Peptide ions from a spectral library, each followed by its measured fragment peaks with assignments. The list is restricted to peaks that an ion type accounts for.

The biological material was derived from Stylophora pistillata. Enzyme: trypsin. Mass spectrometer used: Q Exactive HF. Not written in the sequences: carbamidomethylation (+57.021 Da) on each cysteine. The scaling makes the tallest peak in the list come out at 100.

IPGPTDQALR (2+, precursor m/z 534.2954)
112.087	5	immonium R-17
127.086	5	internal PG-28
155.081	15	internal PG
157.133	10	internal AL-28
158.092	4	y1-17
175.119	27	y1
183.149	10	a2
185.128	6	internal AL
200.102	4	internal QA
211.143	6	b2
288.202	3	y2
400.716	31	y7^2
420.221	4	y8-18^2
429.226	9	y8^2
468.208	8	internal PGPTD
468.747	4	y9-18^2
477.752	100	y9^2
487.297	15	y4
602.325	12	y5
703.373	11	y6
800.424	20	y7
857.445	56	y8
954.499	15	y9
Probability: 99%

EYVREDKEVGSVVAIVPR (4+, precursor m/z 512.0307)
143.118	7	internal VA-28
157.134	11	internal AI-28
171.113	6	internal VA
175.119	18	y1
185.129	8	internal AI
197.129	6	internal VP
216.135	7	internal DK-28
244.129	5	internal DK
255.145	21	y2-17
265.118	9	a2
272.172	40	y2
371.241	47	y3
484.325	65	y4
555.362	100	y5
637.803	13	b11-18^2
646.811	8	b11^2
654.429	13	y6
687.336	12	b12-18^2
687.838	14	b12-17^2
696.346	12	b12^2
774.339	6	b6-18
792.355	10	b6
1049.489	7	b8
Probability: 99%

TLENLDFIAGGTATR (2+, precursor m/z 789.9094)
101.071	9	internal AG-28
102.055	7	immonium E
112.087	6	immonium R-17
120.081	47	immonium F
129.066	6	internal AG
175.119	45	y1
187.144	97	a2
197.128	9	b2-18
200.139	9	internal NL-28
201.123	14	internal LD-28
215.139	68	b2
216.097	7	internal GGT
226.082	5	internal EN-18
228.133	11	internal NL
229.118	6	internal LD
243.133	6	internal LE
244.093	23	internal EN
276.166	7	y2
339.165	8	internal LEN-18
344.179	16	b3
357.175	15	internal LEN
440.212	6	b4-18
441.198	8	b4-17
458.223	13	b4
505.272	11	y5
554.282	6	b5-17
562.293	50	y6
571.306	8	b5
633.330	100	y7
669.308	9	b6-17
746.414	57	y8
893.481	58	y9
1008.508	97	y10
1121.593	27	y11
1235.633	29	y12
1347.659	7	y13-17
1364.683	32	y13
Probability: 99%